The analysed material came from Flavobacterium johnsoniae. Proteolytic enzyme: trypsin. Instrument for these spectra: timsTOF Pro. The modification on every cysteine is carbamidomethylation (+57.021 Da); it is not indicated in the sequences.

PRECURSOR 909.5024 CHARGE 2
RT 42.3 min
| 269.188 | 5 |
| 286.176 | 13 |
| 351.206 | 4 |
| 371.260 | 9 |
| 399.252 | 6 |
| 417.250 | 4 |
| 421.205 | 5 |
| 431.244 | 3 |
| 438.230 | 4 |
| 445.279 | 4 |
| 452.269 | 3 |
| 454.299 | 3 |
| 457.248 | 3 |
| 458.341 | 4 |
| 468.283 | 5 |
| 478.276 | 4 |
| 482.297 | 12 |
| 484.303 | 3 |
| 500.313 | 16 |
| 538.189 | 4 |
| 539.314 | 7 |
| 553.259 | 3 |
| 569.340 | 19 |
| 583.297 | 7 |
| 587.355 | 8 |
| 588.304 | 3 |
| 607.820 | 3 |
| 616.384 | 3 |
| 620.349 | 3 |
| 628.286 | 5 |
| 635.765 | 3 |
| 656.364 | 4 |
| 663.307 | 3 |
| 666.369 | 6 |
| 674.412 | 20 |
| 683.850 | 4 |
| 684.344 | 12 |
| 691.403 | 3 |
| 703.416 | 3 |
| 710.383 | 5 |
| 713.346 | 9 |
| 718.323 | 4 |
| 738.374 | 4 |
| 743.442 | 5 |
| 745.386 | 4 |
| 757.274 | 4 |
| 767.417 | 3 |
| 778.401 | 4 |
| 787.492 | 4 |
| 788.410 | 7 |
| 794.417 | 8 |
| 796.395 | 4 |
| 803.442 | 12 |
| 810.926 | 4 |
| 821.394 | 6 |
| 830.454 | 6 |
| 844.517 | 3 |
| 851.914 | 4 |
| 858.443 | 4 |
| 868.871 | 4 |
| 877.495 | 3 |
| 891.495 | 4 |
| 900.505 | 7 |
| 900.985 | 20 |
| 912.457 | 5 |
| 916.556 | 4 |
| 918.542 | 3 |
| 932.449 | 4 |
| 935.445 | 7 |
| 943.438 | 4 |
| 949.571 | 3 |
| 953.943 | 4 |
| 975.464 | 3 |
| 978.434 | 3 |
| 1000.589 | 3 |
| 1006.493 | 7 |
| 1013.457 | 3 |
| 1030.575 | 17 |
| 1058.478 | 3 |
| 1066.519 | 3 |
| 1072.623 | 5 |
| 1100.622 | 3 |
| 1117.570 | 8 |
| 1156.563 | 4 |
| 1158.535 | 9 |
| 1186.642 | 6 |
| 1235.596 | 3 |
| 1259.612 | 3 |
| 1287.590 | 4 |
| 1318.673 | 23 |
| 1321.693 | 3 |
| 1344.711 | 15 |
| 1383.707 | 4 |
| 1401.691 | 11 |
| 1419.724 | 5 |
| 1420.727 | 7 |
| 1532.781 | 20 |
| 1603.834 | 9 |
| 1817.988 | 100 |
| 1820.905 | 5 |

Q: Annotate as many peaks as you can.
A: 286.176: b3; 458.341: y4; 482.297: b5-18; 500.313: b5; 569.340: b6-18; 607.820: y11-17^2; 674.412: y6; 684.344: b7-17; 710.383: y13^2; 787.492: y7; 788.410: b8; 900.505: p-18^2; 900.985: p-17^2; 1030.575: y9; 1318.673: y12; 1419.724: y13; 1420.727: y13 isotope; 1603.834: y15; 1817.988: p

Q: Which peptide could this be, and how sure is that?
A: TIALTSNSNELSEIVVK - 0.99

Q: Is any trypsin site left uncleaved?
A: Missed cleavages: none.

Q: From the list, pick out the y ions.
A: y4, y6, y7, y9, y12, y13 and y15.